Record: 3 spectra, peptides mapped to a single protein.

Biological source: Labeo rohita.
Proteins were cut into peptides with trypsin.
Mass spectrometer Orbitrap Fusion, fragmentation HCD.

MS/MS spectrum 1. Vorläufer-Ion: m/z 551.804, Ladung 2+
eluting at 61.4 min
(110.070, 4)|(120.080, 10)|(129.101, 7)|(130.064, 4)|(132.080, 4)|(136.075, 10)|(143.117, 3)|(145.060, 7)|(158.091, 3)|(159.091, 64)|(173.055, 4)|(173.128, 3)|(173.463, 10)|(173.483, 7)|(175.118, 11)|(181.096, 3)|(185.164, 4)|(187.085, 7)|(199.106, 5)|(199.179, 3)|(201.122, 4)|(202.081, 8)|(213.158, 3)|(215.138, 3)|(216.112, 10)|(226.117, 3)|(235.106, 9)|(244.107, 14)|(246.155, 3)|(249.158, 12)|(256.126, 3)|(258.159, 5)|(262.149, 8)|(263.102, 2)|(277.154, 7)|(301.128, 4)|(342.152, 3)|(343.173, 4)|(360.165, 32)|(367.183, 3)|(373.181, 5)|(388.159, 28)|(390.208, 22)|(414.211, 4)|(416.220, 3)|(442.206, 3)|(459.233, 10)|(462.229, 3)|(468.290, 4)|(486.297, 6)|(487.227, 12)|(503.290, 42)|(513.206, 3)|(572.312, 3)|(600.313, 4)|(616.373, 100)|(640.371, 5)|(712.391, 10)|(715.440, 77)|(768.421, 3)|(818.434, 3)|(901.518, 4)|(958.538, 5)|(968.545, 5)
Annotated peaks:
175.118	y1 +R
262.149	y2 +S
390.208	y3 +Q
503.290	y4 +I
616.373	y5 +L
715.440	y6 +V
901.518	y7 +W
958.538	y8 +G
145.060	b2 +SG
202.081	b3 +G
388.159	b4 +W
487.227	b5 +V
600.313	b6 +L
158.091	y1-NH3
373.181	y3-NH3
360.165	a4
459.233	a5
572.312	a6
185.164	int(VL-CO)
213.158	int(VL)
216.112	int(GW-CO)
244.107	int(GW)
301.128	int(GGW)
343.173	int(GWV)
159.091	imm. W
Proposed sequence: SGGWVLIQSR
Est. probability: 0.99
Runners-up: none found

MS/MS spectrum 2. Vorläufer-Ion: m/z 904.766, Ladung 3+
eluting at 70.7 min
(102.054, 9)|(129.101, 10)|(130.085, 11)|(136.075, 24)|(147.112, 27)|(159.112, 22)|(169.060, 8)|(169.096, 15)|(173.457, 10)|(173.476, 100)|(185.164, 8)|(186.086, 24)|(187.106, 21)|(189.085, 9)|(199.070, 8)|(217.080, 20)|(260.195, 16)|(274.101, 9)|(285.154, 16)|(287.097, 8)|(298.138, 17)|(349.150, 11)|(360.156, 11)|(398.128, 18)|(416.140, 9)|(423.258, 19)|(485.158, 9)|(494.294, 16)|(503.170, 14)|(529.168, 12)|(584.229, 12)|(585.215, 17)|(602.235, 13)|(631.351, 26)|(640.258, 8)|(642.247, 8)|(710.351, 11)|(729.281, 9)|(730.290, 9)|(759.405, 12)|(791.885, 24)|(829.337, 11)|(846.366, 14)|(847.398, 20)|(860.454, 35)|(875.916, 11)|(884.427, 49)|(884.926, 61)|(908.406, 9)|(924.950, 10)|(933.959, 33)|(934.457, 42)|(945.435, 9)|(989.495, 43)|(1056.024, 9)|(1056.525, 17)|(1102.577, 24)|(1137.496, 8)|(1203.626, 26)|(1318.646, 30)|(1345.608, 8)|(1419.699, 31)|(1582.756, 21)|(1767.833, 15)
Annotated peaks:
147.112	y1 +K
260.195	y2 +I
423.258	y3 +Y
494.294	y4 +A
631.351	y5 +H
759.405	y6 +Q
860.454	y7 +T
989.495	y8 +E
1102.577	y9 +L
1203.626	y10 +T
1318.646	y11 +D
1419.699	y12 +T
710.351	y12^2
1582.756	y13 +Y
791.885	y13^2
1767.833	y15 +GQ
884.427	y15^2
933.959	y16^2 +V
1056.024	y18^2 +ML
187.106	b2 +VS
602.235	b6
846.366	b8 +ML
945.435	b9 +V
129.101	y1-H2O
130.085	y1-NH3
847.398	y14-NH3^2
875.916	y15-NH3^2
924.950	y16-H2O^2
169.096	b2-H2O
298.138	b3-H2O
584.229	b6-H2O
585.215	b6-NH3
829.337	b8-NH3
159.112	a2
186.086	int(GQ)
189.085	int(SE-CO)
199.070	int(SE-H2O)
217.080	int(SE)
274.101	int(SEG)
285.154	int(VGQ)
287.097	int(GND)
349.150	int(GQY)
360.156	int(DML)
416.140	int(EGND)
102.054	imm. E
136.075	imm. Y
884.926	y15^2+i
934.457	y16^2+i
1056.525	y18^2+i
Proposed sequence: VSEGNDMLVGQYTDTLETQHAYIK
Est. probability: 0.99
Runners-up: none found

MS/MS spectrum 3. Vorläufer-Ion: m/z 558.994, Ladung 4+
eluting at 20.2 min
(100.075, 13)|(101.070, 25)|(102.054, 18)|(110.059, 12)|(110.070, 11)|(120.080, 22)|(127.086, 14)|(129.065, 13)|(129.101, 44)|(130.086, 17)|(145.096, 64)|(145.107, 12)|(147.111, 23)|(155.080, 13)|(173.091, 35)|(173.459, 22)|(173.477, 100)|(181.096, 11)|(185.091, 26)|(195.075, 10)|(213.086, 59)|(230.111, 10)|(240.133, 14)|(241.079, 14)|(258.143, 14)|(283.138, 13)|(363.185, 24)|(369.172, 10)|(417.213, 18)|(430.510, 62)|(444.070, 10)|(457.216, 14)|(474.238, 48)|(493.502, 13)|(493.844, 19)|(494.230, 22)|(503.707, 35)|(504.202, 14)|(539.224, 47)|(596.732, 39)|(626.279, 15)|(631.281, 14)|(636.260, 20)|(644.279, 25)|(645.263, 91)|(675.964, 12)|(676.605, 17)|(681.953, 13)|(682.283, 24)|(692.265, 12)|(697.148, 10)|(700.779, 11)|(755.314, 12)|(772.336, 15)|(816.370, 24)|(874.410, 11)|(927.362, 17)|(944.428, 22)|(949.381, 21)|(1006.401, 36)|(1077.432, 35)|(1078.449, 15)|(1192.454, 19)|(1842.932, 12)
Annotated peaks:
147.111	y1 +K
363.185	y3 +SE
494.230	y4 +M
631.281	y5 +H
949.381	y8 +GC[Carbamidomethyl]T
1006.401	y9 +G
503.707	y9^2
1077.432	y10 +A
539.224	y10^2
1192.454	y11 +D
596.732	y11^2
645.263	y12^2 +P
430.510	y12^3
173.091	b2 +AT
816.370	b7
944.428	b8 +Q
129.101	y1-H2O
130.086	y1-NH3
258.143	y2-H2O
636.260	y12-H2O^2
700.779	y13-NH3^2
155.080	b2-H2O
283.138	b3-H2O
927.362	b17-NH3^2
145.096	a2
129.065	int(AG)
185.091	int(PD-CO)
213.086	int(PD)
230.111	int(TQ)
101.070	imm. Q
102.054	imm. E
110.070	imm. H
Proposed sequence: ATQEKEEQPDAGGC[Carbamidomethyl]THMSEK
Est. probability: 0.99
Runners-up: none found

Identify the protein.
Fibrinogen beta chain (H4Q32_005524, A0ABQ8N0V5).

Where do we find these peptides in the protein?
ATQEKEEQPDAGGCTHMSEK (74-93), VSEGNDMLVGQYTDTLETQHAYIK (153-176), SGGWVLIQSR (268-277).

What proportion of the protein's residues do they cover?
Together they cover 54 out of 481 residues (11%).